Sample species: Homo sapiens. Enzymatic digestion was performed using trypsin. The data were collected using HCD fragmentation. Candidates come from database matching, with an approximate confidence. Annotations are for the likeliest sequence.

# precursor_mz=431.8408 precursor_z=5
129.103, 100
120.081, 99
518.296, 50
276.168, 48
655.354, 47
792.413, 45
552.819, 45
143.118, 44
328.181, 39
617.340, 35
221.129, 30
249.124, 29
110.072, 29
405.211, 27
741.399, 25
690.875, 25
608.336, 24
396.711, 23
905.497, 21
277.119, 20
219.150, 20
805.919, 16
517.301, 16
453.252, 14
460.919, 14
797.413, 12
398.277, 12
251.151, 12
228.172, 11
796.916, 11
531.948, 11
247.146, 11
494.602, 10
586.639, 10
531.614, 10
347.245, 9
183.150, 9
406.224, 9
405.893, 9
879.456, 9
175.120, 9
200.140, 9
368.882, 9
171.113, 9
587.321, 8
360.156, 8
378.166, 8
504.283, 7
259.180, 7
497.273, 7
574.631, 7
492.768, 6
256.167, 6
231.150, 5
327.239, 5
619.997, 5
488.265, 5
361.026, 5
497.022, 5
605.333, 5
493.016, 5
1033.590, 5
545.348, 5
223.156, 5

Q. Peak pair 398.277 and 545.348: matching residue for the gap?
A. Difference 147.071, in line with phenylalanine (F) (residue mass 147.068).

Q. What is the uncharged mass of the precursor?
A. The neutral mass is 2154.168 Da, from (m/z − 1.00728) × 5.

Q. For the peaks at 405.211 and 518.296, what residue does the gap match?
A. The match is leucine or isoleucine (L/I): gap 113.085, residue mass 113.084.

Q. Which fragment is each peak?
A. y1 = 175.12, y2 = 276.17, y3 = 405.21, y4 = 518.30, y5 = 655.35, y5²⁺ = 328.18, y6 = 792.41, y6²⁺ = 396.71, y7 = 905.50, y7²⁺ = 453.25, y8 = 1033.59, y8²⁺ = 517.30, y9²⁺ = 552.82, y9³⁺ = 368.88, y10²⁺ = 617.34, y11²⁺ = 690.88, y11³⁺ = 460.92, y12²⁺ = 741.40, y12³⁺ = 494.60, y13²⁺ = 805.92, y14²⁺ = 879.46, y14³⁺ = 586.64, b2 = 171.11, b4 = 398.28, b5 = 545.35, y10-H2O²⁺ = 608.34, y13-H2O²⁺ = 796.92, y13-NH3²⁺ = 797.41, a2 = 143.12, internal AK = 200.14, internal VF-CO = 219.15, internal TF-CO = 221.13, internal IH-CO = 223.16, internal VK = 228.17, internal VF = 247.15, internal TF = 249.12, internal IH = 251.15, internal FE = 277.12, internal VKV = 327.24, internal FET-H2O = 360.16, internal FET = 378.17, internal KVFE = 504.28, imm. H = 110.07, imm. F = 120.08

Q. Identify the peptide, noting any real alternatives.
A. {"AVKVFETFEAKIHHLETR": "99%"}

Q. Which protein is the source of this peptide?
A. Tyrosine 3-monooxygenase (TH, P07101), residues 130 to 147.